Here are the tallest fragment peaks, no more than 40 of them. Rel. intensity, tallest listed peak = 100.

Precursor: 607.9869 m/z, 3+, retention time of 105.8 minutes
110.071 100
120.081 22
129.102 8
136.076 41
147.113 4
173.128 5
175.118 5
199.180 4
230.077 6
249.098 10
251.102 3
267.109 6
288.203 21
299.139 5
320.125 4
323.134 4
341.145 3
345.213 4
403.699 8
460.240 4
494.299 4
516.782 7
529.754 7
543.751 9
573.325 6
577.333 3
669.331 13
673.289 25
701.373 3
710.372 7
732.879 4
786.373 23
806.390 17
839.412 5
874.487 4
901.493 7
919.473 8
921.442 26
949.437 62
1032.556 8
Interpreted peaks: 175.118: y1 +R; 701.373: y6; 901.493: y8 +SL; 921.442: b8; 173.128: a2; 110.071: Imm-H; 120.081: Imm-F
Proposed peptide: SLHDFALHSLMQIGPR (60%)
Measured neutral mass: 1820.939 Da
Further peaks fit a co-eluting peptide: VPSPLTDEEGDFILIHHEDLR [z=4] - 288.203: y2; 494.299: b5; 669.331: y5; 710.372: b7; 806.390: y6; 839.412: b8; 919.473: y7; 1032.556: y8

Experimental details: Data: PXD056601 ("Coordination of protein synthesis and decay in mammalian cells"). Organism of origin: Mus musculus. Proteins were cut into peptides with trypsin. How were the spectra acquired? On Orbitrap Exploris 480, using HCD.